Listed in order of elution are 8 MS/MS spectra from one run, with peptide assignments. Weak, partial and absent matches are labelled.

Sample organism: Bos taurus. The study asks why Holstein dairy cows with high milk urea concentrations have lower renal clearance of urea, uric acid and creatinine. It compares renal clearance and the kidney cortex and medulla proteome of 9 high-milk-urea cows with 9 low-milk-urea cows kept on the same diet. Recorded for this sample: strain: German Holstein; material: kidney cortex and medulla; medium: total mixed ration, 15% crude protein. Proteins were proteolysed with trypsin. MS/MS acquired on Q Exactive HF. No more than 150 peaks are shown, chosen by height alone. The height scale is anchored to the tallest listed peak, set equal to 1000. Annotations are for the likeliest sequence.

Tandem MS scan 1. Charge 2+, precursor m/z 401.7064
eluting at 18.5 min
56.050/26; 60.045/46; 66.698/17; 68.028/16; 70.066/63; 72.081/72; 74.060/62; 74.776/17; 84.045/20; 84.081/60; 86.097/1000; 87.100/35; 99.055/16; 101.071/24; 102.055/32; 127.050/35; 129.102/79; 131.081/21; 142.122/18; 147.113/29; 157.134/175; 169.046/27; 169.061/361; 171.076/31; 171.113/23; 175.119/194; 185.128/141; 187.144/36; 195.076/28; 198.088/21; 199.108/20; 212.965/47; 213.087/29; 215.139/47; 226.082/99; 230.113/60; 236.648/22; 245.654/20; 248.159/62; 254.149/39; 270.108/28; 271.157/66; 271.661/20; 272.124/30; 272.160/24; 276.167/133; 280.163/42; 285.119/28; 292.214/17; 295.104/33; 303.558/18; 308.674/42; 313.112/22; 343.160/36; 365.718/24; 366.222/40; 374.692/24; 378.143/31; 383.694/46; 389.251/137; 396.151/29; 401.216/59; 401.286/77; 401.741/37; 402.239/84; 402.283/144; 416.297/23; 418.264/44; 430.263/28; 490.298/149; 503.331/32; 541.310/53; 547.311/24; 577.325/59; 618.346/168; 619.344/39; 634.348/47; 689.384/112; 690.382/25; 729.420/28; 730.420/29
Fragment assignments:
  60.05 S immonium
  74.06 T immonium
  86.10 L/I immonium
  87.10 L/I immonium 13C
  169.06 b2+
  175.12 y1+
  187.14 internal TI-CO
  198.09 a3+
  215.14 internal TI
  226.08 b3+
  236.65 y4-H2O++
  245.65 y4++
  276.17 y2+
  280.16 y5-H2O++
  285.12 a4+
  295.10 b4-H2O+
  308.67 y6-H2O++
  313.11 b4+
  389.25 y3+
  396.15 b5-H2O+
  490.30 y4+
  577.33 y5+
  634.35 y6+
Suggested sequence: AD(-h2o)GSTITR
Chance of being right: 90%
Also possible: none close

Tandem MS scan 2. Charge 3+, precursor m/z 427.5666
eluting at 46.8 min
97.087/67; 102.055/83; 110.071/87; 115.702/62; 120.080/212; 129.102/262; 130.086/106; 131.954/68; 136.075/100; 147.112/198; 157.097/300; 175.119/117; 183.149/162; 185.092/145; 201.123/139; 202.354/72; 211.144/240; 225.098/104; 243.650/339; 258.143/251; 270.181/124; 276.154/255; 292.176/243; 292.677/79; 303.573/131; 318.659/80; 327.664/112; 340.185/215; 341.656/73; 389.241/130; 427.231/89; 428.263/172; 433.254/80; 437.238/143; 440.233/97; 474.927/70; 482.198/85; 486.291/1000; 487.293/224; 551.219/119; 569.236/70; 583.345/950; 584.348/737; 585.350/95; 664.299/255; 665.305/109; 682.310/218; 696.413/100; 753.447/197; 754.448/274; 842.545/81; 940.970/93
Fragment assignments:
  102.06 E immonium
  110.07 H immonium
  129.10 y1-H2O+
  130.09 y1-NH3+
  147.11 y1+
  243.65 y4++
  258.14 y2-H2O+
  276.15 y2+
  340.19 internal PLE
  341.66 b6++
  389.24 y3+
  482.20 b4+
  486.29 y4+
  487.29 y4+ 13C
  551.22 b5-H2O+
  569.24 b5+
  664.30 b6-H2O+
  665.31 b6-H2O+ 13C
  682.31 b6+
Suggested sequence: TN(deam)HQSLIPLEK
Chance of being right: 70%
Also possible: TNHQ(deam)SLIPLEK (25%)
Same sequence; the site is what is uncertain.

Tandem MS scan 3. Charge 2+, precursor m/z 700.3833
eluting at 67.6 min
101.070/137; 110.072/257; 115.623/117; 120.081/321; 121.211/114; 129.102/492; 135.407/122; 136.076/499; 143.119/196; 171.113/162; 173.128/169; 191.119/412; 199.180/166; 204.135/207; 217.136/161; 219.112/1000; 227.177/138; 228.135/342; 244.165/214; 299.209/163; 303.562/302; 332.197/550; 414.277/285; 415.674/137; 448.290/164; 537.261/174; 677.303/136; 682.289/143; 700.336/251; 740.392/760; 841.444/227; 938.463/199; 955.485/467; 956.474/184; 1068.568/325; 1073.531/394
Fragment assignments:
  120.08 F immonium
  129.10 y1-H2O+
  143.12 internal LG-CO
  171.11 internal LG
  191.12 a2+
  199.18 internal IL-CO
  204.14 y2+
  219.11 b2+
  227.18 internal IL
  228.14 internal LN
  299.21 y3-H2O+
  332.20 b3+
  414.28 y4+
  740.39 y7+
  841.44 y8+
  938.46 y9-NH3+
  955.49 y9+
  1068.57 y10+
Suggested sequence: AFILNTPN(deam)NPLGK
Chance of being right: 50%
Also possible: AFILNTPNN(deam)PLGK (45%)
Same sequence; the site is what is uncertain.

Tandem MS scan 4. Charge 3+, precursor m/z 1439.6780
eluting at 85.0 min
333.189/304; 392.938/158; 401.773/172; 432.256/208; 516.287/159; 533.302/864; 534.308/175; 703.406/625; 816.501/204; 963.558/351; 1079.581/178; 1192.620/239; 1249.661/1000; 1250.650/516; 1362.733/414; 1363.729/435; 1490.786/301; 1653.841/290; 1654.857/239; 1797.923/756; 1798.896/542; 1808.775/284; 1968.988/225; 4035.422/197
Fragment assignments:
  333.19 y3+
  432.26 y4+
  516.29 y5-NH3+
  533.30 y5+
  534.31 y5+ 13C
  703.41 y7+
  816.50 y8+
  963.56 y9+
  1192.62 y11+
  1249.66 y12+
  1362.73 y13+
  1363.73 y13+ 13C
  1490.79 y14+
  1653.84 y15+
  1654.86 y15+ 13C
  1797.92 y17+
Suggested sequence: TM(ox)VGYGPEDDHFVTELTYNYGIGSYQLGNDFLGITVASR as its M+1 isotope
Chance of being right: 80%
Also possible: none close

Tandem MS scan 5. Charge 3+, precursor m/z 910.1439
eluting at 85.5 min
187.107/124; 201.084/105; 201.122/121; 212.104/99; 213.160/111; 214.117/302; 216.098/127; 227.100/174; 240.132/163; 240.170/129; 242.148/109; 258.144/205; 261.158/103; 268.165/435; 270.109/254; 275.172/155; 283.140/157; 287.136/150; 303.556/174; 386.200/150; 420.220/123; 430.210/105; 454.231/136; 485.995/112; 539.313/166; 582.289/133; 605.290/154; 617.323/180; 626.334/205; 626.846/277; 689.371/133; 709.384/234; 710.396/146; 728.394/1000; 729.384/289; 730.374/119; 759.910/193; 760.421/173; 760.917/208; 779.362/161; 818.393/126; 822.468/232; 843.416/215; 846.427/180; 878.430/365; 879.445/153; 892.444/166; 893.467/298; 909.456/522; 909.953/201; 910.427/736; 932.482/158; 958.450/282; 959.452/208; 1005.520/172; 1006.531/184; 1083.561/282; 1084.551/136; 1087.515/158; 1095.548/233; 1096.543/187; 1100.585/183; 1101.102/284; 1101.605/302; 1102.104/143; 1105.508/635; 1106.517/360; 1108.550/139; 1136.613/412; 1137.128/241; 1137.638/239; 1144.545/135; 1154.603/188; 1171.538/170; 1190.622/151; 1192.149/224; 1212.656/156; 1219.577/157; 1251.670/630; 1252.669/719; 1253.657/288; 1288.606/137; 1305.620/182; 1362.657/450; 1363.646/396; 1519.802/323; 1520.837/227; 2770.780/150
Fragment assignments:
  212.10 b3-H2O+
  258.14 y2-NH3+
  275.17 y2+
  287.14 internal TAN
  454.23 internal PENL
  582.29 internal PENLQ
  710.40 y6-H2O+
  728.39 y6+
  843.42 y7+
  958.45 y8+
  959.45 y8+ 13C
  1087.52 y9-H2O+
  1105.51 y9+
  1106.52 y9+ 13C
  1192.15 y23-H2O++
  1288.61 y11-NH3+
  1305.62 y11+
  1362.66 y12+
Suggested sequence: AASPGTAVLLVTANVGSLFDDPENLQK as its M+1 isotope
Chance of being right: 85%
Also possible: AASPGTAVLLVTAN(deam)VGSLFDDPENLQK (5%)
Either deamidation, or the instrument picked a heavier isotope.

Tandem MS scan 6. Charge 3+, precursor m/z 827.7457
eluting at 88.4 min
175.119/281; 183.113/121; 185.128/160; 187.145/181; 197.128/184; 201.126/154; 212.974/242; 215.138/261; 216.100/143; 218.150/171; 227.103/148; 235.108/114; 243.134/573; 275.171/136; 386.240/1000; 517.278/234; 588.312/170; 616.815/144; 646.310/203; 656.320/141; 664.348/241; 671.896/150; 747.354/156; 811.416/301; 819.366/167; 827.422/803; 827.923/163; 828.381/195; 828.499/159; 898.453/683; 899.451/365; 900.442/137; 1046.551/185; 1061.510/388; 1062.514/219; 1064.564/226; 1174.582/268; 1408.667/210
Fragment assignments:
  201.13 y2-NH3+
  215.14 a2+
  218.15 y2+
  235.11 internal SF
  243.13 b2+
  386.24 y4+
  517.28 y5+
  588.31 b5+
  664.35 y6+
  811.42 y7+
  898.45 y8+
  899.45 y8+ 13C
  1061.51 y9+
  1062.51 y9+ 13C
  1174.58 y10+
  1408.67 y12+
Suggested sequence: LEITMLSQGVSM(ox)LYSFFMPAAK as its M+1 isotope
Chance of being right: 90%
Also possible: none close

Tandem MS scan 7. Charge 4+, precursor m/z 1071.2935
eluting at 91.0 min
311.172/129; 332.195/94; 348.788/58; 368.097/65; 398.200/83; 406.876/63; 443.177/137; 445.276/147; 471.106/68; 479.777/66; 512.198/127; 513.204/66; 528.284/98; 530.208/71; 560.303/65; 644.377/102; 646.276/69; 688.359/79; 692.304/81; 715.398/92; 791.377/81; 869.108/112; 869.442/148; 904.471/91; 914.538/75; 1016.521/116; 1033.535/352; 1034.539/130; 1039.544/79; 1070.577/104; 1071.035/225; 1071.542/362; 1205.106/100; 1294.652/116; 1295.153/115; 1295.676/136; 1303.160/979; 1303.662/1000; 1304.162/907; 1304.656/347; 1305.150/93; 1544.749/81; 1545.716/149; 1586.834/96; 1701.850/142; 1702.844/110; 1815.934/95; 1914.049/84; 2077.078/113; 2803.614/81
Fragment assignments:
  311.17 internal PVN
  332.20 y3+
  398.20 internal PVNS
  443.18 internal PETD
  445.28 y4+
  528.28 b5-NH3+
  530.21 internal PETDS
  560.30 y5+
  644.38 b6+
  688.36 y6+
  692.30 internal PVNSMY
  869.11 y22+++
  869.44 y22+++ 13C
  914.54 y8+
  1016.52 b10-NH3+
  1033.54 b10+
  1034.54 b10+ 13C
  1205.11 y20++
  1294.65 y22-NH3++
  1295.15 y22-NH3++ 13C
  1303.16 y22++
  1303.66 y22++ 13C
  1304.16 y22++ 13C2
  1304.66 y22++ 13C3
  1544.75 b15-H2O+
  1545.72 b15-NH3+
  1586.83 y13+
  1701.85 y14+
  1702.84 y14+ 13C
  2077.08 y17+
Suggested sequence: FLLGNVAGFNPETDSIPVNSMYVIDQYMLHLLQDLANK as its M+2 isotope
Chance of being right: 90%
Also possible: none close

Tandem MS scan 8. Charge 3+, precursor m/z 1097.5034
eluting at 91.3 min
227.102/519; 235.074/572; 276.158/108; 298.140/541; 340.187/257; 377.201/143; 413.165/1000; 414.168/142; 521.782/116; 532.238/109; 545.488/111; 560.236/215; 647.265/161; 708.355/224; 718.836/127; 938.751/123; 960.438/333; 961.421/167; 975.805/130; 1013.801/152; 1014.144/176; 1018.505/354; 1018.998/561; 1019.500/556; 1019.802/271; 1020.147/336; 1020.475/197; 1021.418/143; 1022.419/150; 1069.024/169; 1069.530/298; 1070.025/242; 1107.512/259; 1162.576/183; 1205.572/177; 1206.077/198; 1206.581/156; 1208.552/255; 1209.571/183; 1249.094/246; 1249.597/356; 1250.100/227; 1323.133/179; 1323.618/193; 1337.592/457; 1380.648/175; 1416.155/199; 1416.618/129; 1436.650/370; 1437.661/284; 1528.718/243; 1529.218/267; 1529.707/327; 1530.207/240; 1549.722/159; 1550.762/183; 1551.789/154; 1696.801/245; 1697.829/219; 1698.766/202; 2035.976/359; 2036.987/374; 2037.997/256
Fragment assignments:
  235.07 b2+
  276.16 y2+
  298.14 internal PEA
  340.19 internal PLE
  377.20 y3+
  413.17 internal PEAD
  414.17 internal PEAD 13C
  560.24 internal PEADF
  647.27 internal PEADFS
  708.36 y5+
  718.84 y11++
  960.44 y7+
  1018.51 y16++
  1019.00 y16++ 13C
  1019.50 y16++ 13C2
  1069.02 y17++
  1069.53 y17++ 13C
  1070.03 y17++ 13C2
  1107.51 y8+
  1205.57 y19++
  1206.08 y19++ 13C
  1206.58 y19++ 13C2
  1208.55 y9+
  1249.09 y20++
  1249.60 y20++ 13C
  1250.10 y20++ 13C2
  1337.59 y10+
  1436.65 y11+
  1437.66 y11+ 13C
  1528.72 y25++
  1529.22 y25++ 13C
  1529.71 y25++ 13C2
  1530.21 y25++ 13C3
  1549.72 y12+
  1696.80 y13+
  2035.98 y16+
  2036.99 y16+ 13C
  2038.00 y16+ 13C2
Suggested sequence: SM(ox)PEADFSSWTPLEFLVETFHDW(diox)ITEK
Chance of being right: 85%
Also possible: none close